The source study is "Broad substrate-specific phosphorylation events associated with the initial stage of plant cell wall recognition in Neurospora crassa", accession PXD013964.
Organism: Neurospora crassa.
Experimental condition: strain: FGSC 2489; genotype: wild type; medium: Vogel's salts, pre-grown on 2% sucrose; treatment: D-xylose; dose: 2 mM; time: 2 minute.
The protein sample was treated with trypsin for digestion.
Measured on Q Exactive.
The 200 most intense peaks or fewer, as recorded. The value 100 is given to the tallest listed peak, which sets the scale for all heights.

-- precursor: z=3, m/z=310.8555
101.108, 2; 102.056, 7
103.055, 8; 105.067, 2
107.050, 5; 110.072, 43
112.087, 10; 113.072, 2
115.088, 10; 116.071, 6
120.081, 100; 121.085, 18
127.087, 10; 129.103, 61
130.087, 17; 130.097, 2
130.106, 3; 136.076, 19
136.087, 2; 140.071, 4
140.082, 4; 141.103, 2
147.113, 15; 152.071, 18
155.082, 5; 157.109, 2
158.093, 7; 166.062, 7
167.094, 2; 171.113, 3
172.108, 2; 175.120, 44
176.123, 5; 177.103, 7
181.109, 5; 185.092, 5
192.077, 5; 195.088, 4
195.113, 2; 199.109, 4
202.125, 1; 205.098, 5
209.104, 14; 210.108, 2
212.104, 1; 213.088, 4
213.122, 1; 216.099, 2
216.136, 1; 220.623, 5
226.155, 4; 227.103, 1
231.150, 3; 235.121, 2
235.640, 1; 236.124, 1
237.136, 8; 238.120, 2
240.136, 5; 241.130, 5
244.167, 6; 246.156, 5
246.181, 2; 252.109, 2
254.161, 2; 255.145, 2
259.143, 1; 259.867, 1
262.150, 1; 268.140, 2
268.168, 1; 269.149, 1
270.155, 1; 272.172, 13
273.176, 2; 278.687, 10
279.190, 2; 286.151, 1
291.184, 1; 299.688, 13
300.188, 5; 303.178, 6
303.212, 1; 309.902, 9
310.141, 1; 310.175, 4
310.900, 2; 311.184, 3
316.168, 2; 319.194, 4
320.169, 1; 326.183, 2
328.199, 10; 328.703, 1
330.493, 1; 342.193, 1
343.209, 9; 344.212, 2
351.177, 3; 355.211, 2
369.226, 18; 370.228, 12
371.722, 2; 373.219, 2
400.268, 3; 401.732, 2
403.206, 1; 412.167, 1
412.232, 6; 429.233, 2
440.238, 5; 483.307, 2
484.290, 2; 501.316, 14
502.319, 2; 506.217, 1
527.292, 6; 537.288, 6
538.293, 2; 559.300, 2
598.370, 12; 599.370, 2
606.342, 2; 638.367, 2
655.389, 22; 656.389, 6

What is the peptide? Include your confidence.
KFGPTRPK - very high, 99%

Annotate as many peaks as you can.
y1 at 147.113, y2 at 244.167, y3 at 400.268, y4 at 501.316, y5 at 598.370, y5^2+ at 299.688, y6 at 655.389, y6^2+ at 328.199, y7^2+ at 401.732, y1-H2O at 129.103, y1-NH3 at 130.087, y2-H2O at 226.155, y4-H2O at 483.307, y4-NH3 at 484.290, y6-NH3 at 638.367, y6-H2O^2+ at 319.194, b2-NH3 at 259.143, b3-NH3 at 316.168, b3-H2O^2+ at 158.093, b4-H2O at 412.232, a1 at 101.108, int PTR at 355.211, imm. R-NH3 at 112.087, imm. F at 120.081, imm. F isotope at 121.085, y1-H2O isotope at 130.106, y5^2+ isotope at 300.188, y6^2+ isotope at 328.703, y4 isotope at 502.319, y5 isotope at 599.370, y6 isotope at 656.389

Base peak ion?
That's imm. F at m/z 120.081, in other words the immonium ion of phenylalanine.

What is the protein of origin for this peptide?
Capsule polysaccharide biosynthesis protein (NCU09852, Q7S1B3), residues 342 to 349.

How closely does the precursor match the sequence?
The error is 0.0 ppm, given a calculated m/z of 310.8555.